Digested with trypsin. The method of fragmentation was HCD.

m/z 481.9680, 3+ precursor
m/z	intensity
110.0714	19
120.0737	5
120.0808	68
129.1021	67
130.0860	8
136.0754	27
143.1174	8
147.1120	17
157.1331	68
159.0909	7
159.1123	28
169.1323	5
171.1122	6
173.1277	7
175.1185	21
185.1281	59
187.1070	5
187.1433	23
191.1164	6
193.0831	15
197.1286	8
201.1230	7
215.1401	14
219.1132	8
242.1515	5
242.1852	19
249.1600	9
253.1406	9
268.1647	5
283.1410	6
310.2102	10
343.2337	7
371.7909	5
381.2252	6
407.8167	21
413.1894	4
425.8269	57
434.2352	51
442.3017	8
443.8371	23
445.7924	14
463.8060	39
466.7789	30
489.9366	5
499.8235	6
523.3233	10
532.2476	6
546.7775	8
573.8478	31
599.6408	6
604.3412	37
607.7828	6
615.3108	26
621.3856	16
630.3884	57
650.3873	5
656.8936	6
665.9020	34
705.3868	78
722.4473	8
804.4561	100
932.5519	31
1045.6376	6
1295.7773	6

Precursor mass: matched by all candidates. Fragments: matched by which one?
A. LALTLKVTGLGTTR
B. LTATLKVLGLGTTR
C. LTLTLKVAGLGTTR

A fits best.

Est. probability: 0.99
Ion assignments:
int GL-CO: 143.1174
a2: 157.1331
int GL: 171.1122
int VT-CO: 173.1277
y1: 175.1185
b2: 185.1281
int LT-CO: 187.1433
int LT-H2O: 197.1286
int VT: 201.1230
int LT: 215.1401
int LK: 242.1852
int TLK: 343.2337
y4: 434.2352
int TLKV: 442.3017
y9++: 466.7789
y10++: 523.3233
y11++: 573.8478
y6: 604.3412
y12-H2O++: 621.3856
y12++: 630.3884
y13-H2O++: 656.8936
y13++: 665.9020
y7: 705.3868
parent++: 722.4473
y8: 804.4561
y9: 932.5519
y10: 1045.6376